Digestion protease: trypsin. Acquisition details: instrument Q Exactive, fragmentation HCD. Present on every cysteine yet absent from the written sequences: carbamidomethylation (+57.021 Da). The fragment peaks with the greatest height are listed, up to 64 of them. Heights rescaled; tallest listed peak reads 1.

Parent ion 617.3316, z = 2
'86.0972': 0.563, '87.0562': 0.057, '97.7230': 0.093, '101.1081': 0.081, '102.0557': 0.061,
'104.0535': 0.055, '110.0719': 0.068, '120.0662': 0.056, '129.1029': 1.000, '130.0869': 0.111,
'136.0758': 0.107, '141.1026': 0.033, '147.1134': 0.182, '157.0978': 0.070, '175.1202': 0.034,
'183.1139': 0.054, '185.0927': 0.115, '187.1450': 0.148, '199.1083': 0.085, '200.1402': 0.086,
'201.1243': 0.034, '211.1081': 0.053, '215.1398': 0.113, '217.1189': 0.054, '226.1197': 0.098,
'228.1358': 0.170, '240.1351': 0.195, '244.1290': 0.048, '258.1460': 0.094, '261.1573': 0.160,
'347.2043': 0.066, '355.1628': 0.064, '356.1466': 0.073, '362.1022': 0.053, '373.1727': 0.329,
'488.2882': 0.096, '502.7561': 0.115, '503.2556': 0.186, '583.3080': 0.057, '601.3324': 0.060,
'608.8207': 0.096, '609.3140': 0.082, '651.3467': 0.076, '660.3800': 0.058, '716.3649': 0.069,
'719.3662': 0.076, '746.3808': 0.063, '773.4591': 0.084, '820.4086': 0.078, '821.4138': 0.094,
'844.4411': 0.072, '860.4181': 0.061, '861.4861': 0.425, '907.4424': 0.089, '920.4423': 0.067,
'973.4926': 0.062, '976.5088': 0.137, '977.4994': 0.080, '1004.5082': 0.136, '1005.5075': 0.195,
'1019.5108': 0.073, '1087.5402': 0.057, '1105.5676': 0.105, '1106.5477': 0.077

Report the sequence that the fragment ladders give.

The 2+ precursor at m/z 617.3316 corresponds to a neutral mass of 1232.649 Da.

Here is the y series, read from the C-terminus and starting from water plus a proton (19.018):
y1 147.1134: +128.0956 = K
y2 261.1573: +114.0439 = N
y4 488.2882: +227.1309 = tentatively A + R, or L/I + N, or Q + V, order unknown
y5 651.3467: +163.0585 = Y
y7 861.4861: +210.1394 = tentatively L/I + P, order unknown
y8 976.5088: +115.0227 = D
y9 1105.5676: +129.0588 = E
What remains between the final y ion and the whole peptide (MH+)? 128.09 = K

b ions read from the N-terminal end; the starting point is a proton (1.007):
b2 258.1460: +257.1387 = tentatively E + K, or R + T, order unknown
b3 373.1727: +115.0267 = D
b5 583.3080: +210.1353 = tentatively L/I + P, order unknown
b6 746.3808: +163.0728 = Y
b7 860.4181: +114.0373 = N
b8 973.4926: +113.0745 = L/I
b9 1087.5402: +114.0476 = N
Taking water and the last b ion from MH+ leaves 128.11 = K

That gives KED[210.1353]YNLNK; these steps do not settle the rest. Any L could be I.

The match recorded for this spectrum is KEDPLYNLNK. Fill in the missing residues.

210.1353 Da is PL, whose residues add up to 210.137.
Calculated mass 1232.640 Da; observed 1232.649 Da.

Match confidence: firm, 99%
Fragment ions:
147.1134 → y1+
261.1573 → y2+
488.2882 → y4+
651.3467 → y5+
861.4861 → y7+
976.5088 → y8+
1105.5676 → y9+
258.1460 → b2+
373.1727 → b3+
583.3080 → b5+
746.3808 → b6+
860.4181 → b7+
973.4926 → b8+
1087.5402 → b9+
129.1029 → y1-H2O+
130.0869 → y1-NH3+
244.1290 → y2-NH3+
844.4411 → y7-NH3+
240.1351 → b2-H2O+
355.1628 → b3-H2O+
356.1466 → b3-NH3+
101.1081 → a1+
608.8207 → prec-NH3++
200.1402 → internal NL-CO
228.1358 → internal NL
601.3324 → internal PLYNL
86.0972 → Imm-L/I
87.0562 → Imm-N
102.0557 → Imm-E
136.0758 → Imm-Y